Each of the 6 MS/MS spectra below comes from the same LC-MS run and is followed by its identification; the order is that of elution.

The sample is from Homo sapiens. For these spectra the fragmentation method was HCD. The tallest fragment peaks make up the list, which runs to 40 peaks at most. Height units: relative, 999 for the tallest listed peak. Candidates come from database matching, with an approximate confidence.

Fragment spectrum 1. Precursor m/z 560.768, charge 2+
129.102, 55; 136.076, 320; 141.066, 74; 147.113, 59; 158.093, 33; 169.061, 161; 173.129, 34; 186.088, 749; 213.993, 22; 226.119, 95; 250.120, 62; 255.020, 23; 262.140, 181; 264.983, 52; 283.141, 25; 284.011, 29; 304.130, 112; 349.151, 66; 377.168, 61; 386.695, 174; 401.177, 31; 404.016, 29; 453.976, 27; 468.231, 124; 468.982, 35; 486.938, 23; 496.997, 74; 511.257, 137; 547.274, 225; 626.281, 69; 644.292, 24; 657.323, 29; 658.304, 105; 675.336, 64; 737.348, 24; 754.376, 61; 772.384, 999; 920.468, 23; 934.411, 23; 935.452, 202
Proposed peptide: ANYPQGLDDK (firm)
Peak identities: y1 (147.113) | y2 (262.140) | y3 (377.168) | y5 (547.274) | y6 (675.336) | y7 (772.384) | y7^2 (386.695) | y8 (935.452) | y8^2 (468.231) | b2 (186.088) | b3 (349.151) | y1-18 (129.102) | y6-18 (657.323) | y6-17 (658.304) | y7-18 (754.376) | b2-17 (169.061) | a2 (158.093) | int. PQ (226.119) | int. PQG (283.141) | int. PQGLD (511.257) | int. PQGLDD (626.281) | immonium Y (136.076)

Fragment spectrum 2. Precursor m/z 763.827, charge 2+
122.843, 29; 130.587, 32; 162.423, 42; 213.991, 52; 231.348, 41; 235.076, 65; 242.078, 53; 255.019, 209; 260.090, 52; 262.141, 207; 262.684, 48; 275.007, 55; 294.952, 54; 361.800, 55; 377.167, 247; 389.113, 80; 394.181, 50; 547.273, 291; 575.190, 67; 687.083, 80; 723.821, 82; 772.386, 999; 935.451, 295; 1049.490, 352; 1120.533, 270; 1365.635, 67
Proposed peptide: GDSM[Oxidation]ANYPQGLDDK (firm)
Peak identities: y2 (262.141) | y3 (377.167) | y5 (547.273) | y7 (772.386) | y8 (935.451) | y9 (1049.490) | y10 (1120.533) | b3 (260.090) | b3-18 (242.078) | b4-18 (389.113) | int. SM[Oxidation] (235.076)

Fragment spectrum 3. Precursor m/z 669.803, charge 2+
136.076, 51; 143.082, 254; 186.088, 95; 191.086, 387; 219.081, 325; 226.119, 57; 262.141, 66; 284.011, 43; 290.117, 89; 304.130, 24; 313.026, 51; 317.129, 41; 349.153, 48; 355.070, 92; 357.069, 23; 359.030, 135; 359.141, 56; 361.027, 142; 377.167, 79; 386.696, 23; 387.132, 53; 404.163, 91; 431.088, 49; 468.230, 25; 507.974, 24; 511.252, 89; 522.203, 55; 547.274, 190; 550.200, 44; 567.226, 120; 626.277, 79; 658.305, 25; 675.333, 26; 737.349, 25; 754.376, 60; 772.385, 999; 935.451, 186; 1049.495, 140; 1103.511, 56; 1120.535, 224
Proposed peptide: SMANYPQGLDDK (firm)
Peak identities: y2 (262.141) | y3 (377.167) | y5 (547.274) | y6 (675.333) | y7 (772.385) | y7^2 (386.696) | y8 (935.451) | y8^2 (468.230) | y9 (1049.495) | y10 (1120.535) | b2 (219.081) | b3 (290.117) | b4 (404.163) | b5 (567.226) | y6-17 (658.305) | y7-18 (754.376) | y10-17 (1103.511) | b4-17 (387.132) | b5-17 (550.200) | a2 (191.086) | int. AN (186.088) | int. PQ (226.119) | int. MAN (317.129) | int. ANY (349.153) | int. PQGLD (511.252) | int. PQGLDD (626.277) | immonium Y (136.076)

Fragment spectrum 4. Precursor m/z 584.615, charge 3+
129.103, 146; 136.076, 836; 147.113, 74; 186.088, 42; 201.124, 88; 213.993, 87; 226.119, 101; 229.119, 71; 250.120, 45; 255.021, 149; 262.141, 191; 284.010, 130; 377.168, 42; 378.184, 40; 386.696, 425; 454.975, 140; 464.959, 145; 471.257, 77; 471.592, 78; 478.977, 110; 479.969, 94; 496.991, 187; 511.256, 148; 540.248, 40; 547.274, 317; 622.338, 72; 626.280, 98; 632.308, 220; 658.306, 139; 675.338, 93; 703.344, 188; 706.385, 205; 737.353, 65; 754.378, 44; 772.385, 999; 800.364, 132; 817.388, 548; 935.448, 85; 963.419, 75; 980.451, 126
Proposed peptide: KLGDSMANYPQGLDDK (firm)
Peak identities: y1 (147.113) | y2 (262.141) | y3 (377.168) | y5 (547.274) | y6 (675.338) | y7 (772.385) | y7^2 (386.696) | y8 (935.448) | b6 (632.308) | b7 (703.344) | b8 (817.388) | b9 (980.451) | y1-18 (129.103) | y6-17 (658.306) | y7-18 (754.378) | y7-17^2 (378.184) | b8-17 (800.364) | b9-17 (963.419) | int. AN (186.088) | int. LD-28 (201.124) | int. PQ (226.119) | int. LD (229.119) | int. PQGLDD (626.280) | immonium Y (136.076)

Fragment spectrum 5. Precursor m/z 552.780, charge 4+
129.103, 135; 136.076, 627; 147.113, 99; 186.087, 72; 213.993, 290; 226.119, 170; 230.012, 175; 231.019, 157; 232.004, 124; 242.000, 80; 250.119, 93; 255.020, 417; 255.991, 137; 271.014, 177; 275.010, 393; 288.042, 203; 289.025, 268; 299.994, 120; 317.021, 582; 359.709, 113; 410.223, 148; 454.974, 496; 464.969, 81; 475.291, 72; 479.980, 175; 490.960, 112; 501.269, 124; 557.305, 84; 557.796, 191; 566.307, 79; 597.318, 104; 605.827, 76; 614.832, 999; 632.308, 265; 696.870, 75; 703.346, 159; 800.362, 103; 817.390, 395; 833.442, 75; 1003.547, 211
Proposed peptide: KLGDSMANYPQGLDDKTNIK (firm)
Peak identities: y1 (147.113) | y4 (475.291) | y6^2 (359.709) | y7 (833.442) | y9 (1003.547) | y10^2 (566.307) | y11^2 (614.832) | y11^3 (410.223) | b5 (501.269) | b6 (632.308) | b7 (703.346) | b8 (817.390) | y1-18 (129.103) | y10-18^2 (557.305) | y10-17^2 (557.796) | y11-18^2 (605.827) | b8-17 (800.362) | int. AN (186.087) | int. PQ (226.119) | immonium Y (136.076)

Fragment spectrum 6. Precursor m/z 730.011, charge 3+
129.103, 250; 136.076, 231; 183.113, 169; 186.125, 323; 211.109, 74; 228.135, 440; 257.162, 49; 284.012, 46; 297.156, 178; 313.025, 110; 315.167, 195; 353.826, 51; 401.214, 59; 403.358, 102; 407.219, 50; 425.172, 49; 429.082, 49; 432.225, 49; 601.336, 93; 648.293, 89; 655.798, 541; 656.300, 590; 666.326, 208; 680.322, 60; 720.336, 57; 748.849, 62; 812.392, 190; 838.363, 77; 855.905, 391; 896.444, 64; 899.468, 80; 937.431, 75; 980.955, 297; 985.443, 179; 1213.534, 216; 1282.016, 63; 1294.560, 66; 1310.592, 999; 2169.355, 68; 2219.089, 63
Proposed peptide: LNSYSGAGKPPMFGDYEAQR (good)
Peak identities: y5 (666.326) | y7 (838.363) | y8 (985.443) | y10 (1213.534) | y11 (1310.592) | y11^2 (655.798) | y15^2 (812.392) | y16^2 (855.905) | y17^2 (937.431) | y18^2 (980.955) | b2 (228.135) | b3 (315.167) | b2-17 (211.109) | b3-18 (297.156) | int. GK (186.125) | int. AGK (257.162) | immonium Y (136.076) | y11^2 iso1 (656.300)